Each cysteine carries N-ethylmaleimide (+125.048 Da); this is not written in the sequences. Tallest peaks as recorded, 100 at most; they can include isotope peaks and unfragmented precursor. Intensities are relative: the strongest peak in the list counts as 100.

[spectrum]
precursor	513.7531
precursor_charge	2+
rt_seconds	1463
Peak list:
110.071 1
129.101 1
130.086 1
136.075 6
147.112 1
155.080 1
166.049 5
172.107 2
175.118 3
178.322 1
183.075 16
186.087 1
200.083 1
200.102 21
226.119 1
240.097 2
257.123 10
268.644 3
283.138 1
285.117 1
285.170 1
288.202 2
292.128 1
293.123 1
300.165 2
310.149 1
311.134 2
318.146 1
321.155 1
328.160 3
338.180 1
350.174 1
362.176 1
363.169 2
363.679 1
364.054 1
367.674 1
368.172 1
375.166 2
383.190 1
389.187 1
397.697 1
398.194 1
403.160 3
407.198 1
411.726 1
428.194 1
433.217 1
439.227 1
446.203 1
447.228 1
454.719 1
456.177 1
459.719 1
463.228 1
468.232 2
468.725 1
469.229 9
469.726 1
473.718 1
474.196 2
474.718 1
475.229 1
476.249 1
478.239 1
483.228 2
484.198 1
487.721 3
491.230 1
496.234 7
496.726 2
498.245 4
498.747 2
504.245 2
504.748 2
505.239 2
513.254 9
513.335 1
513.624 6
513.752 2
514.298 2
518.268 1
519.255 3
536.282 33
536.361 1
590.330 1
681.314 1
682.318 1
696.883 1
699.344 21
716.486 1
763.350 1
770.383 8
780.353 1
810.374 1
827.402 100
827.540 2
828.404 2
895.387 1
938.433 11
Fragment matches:
175.12  y1+ +R
338.18  y2+ +Y
439.23  y3+ +T
536.28  y4+ +P
268.64  y4++
699.34  y5+ +Y
350.17  y5++
770.38  y6+ +A
827.40  y7+ +G
478.24  y8++ +Q
200.10  b2+ +AQ
257.12  b3+ +G
328.16  b4+ +A
321.16  y2-NH3+
518.27  y4-H2O+
519.26  y4-NH3+
682.32  y5-NH3+
810.37  y7-NH3+
938.43  y8-NH3+
469.23  y8-H2O++
183.08  b2-NH3+
240.10  b3-NH3+
310.15  b4-H2O+
311.13  b4-NH3+
474.20  b5-NH3+
172.11  a2+
300.17  a4+
505.24  p-NH3++
513.75  p++
186.09  internal QG
292.13  internal GAY
136.08  Y immonium
469.73  y8-H2O++ isotope
828.40  y7+ isotope
Sequence: AQGAYPTYR (near certain, 99%)
Modifications: none; Measured neutral mass: 1025.492 Da; Residues whose order the peaks leave open: none

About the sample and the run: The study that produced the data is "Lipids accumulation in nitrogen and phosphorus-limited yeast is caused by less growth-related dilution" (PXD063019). The study covers Yarrowia lipolytica and Rhodotorula toruloides. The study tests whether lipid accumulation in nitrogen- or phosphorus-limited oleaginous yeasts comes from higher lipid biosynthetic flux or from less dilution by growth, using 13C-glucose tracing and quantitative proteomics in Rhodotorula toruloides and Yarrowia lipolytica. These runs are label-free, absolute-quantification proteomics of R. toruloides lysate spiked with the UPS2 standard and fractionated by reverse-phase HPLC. The sample: strain: IFO0880; material: cells; method: label-free data-dependent acquisition, Orbitrap Fusion Lumos. Enzymatic digestion was performed using trypsin. The experiment used HCD for fragmentation.